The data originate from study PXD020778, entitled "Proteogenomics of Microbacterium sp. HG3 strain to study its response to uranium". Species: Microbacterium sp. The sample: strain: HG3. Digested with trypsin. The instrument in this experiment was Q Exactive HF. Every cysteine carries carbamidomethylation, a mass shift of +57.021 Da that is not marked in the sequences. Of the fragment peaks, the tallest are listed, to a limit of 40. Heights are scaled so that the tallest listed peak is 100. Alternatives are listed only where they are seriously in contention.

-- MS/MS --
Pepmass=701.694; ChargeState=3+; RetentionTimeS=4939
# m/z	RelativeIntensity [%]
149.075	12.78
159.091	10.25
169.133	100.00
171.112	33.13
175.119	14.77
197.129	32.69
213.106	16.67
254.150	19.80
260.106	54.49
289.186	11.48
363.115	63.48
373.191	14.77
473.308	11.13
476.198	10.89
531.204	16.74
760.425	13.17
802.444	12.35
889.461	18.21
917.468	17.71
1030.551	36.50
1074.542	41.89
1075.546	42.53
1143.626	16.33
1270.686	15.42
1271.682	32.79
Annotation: 289.19: y3 +AAK, 473.31: y5 +AL, 760.43: y8 +TAD, 889.46: y9 +E, 1074.54: y11 +GQ, 363.12: b3 +CMA, 476.20: b4 +I, 254.15: internal-PVG, 1075.55: y11 iso1
Match: CMAISVAVPVGQETADALAAK via the M+1 peak, probable, 90%
Mods: only the fixed ones; Formula: C89H152N24O30S2; Calculated monoisotopic mass: 2101.0548 Da; Bonds covered: 7 of 20; Precursor neutral mass: 2102.060 Da (M+1 peak); Order not fixed by the main ion series: C1-A3, S5-V10, G11-Q12, T14-D16, A17-L18, A19-K21